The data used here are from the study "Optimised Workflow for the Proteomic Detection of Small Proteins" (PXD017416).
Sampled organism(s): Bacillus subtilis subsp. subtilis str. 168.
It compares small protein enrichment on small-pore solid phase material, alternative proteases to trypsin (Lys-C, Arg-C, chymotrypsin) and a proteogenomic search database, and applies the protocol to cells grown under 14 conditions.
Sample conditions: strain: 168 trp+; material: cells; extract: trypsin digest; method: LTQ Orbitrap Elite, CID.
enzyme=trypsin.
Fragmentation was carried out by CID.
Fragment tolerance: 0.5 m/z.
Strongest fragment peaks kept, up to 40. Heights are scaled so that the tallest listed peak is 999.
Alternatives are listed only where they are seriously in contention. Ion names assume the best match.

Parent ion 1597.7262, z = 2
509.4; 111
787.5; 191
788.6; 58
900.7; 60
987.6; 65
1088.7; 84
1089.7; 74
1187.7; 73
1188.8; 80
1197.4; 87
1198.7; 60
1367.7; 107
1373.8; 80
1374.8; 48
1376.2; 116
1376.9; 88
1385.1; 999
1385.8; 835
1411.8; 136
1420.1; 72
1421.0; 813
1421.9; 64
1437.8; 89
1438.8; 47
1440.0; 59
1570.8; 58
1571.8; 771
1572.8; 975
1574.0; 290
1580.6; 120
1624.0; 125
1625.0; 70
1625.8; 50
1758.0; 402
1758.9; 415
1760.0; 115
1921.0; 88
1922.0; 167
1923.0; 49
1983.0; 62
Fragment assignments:
| m/z | ion |
|---|---|
| 509.4 | y4+ |
| 787.5 | y6+ |
| 900.7 | y7+ |
| 987.6 | y8+ |
| 1088.7 | y9+ |
| 1187.7 | y10+ |
| 1373.8 | y12+ |
| 1571.8 | y14+ |
| 1758.0 | y15+ |
| 1921.0 | y16+ |
| 1437.8 | b14+ |
| 1624.0 | b15+ |
| 788.6 | y6+ iso1 |
| 1089.7 | y9+ iso1 |
| 1374.8 | y12+ iso1 |
| 1438.8 | b14+ iso1 |
| 1625.0 | b15+ iso1 |
| 1758.9 | y15+ iso1 |
Candidate sequences:
  NQIAPGTEGGFTTYWPTGEVTSIYDAC(cam)MK: fairly confident, 90%
Monoisotopic mass: 3193.4373 Da
Precursor error: +0.2 ppm
Cleavages seen: 10 of 28
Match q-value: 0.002
From protein: Aconitate hydratase A (citB, P09339)
Organism: Bacillus subtilis
Neutral mass: 3193.438 Da